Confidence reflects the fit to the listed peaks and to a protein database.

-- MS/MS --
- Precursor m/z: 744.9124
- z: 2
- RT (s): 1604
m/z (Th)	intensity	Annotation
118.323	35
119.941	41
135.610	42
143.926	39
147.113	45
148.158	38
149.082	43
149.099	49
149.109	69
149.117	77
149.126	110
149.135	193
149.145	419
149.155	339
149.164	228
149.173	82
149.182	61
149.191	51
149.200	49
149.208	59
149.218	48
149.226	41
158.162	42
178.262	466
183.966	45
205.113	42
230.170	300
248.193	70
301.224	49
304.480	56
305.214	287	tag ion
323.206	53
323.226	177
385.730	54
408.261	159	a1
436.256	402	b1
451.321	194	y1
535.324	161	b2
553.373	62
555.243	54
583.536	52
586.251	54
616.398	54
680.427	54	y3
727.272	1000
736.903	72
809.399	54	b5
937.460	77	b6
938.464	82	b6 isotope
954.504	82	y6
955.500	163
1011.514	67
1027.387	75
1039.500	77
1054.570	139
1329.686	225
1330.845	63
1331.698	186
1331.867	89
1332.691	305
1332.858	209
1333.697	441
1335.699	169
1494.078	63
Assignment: [+304.2071]-MVGGC[+57.0215]QTK[+304.2071]
Probability correct: 0.90
Formula: C50[13C]14H111N13[15N]4O18S2; Monoisotopic mass: 1487.8086 Da; Share of listed intensity explained: 18%; Bonds covered: 5 of 7; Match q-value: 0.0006; Protein: Leucine-rich repeat-containing protein 47 (Lrrc47, Q505F5); Neutral mass: 1487.810 Da

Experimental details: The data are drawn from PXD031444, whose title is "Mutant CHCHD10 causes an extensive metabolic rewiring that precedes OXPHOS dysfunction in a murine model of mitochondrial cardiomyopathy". Source organism: Mus musculus. Experimental condition: material: heart. Protease: trypsin. Peptides were fragmented with HCD and the spectra were recorded on Orbitrap Fusion Lumos.